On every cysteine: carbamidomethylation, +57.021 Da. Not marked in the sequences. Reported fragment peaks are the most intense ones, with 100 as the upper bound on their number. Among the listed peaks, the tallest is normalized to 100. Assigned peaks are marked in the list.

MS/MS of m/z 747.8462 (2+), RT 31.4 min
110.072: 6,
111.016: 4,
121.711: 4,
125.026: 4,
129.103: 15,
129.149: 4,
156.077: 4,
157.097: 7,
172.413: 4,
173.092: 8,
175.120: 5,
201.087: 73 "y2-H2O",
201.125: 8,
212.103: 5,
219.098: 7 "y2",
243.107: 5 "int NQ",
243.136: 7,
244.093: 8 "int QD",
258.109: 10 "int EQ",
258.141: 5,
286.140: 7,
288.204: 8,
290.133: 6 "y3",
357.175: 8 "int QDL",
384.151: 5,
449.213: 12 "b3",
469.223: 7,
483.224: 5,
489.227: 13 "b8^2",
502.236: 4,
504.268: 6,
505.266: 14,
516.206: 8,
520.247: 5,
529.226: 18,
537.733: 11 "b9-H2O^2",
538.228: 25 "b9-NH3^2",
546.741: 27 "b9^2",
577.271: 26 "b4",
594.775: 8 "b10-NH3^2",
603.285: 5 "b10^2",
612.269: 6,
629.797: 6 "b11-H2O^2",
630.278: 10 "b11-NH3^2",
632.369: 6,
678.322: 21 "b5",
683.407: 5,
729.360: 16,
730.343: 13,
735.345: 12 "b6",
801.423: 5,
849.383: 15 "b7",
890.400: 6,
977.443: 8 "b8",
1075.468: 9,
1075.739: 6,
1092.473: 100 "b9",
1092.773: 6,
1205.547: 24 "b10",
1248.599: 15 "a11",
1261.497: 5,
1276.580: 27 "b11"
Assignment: RYEQTGNQDLAEA
Est. probability: 0.99
Chemical formula: C61H95N19O25
Matched intensity: 65%
Cleavages seen: 9 of 12
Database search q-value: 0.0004
From protein: Dolichyl-diphosphooligosaccharide--protein glycosyltransferase 48 kDa subunit (ddost, Q6NYS8)
Location: 267-279
Species: Danio rerio
Measured neutral mass: 1493.678 Da

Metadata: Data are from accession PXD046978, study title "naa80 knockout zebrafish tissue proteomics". Sample source (organism): Danio rerio. Conditions of this sample: material: gut; genotype: wild type. Digestion: trypsin. Fragmentation was carried out by HCD, with Orbitrap Exploris 480 as the instrument.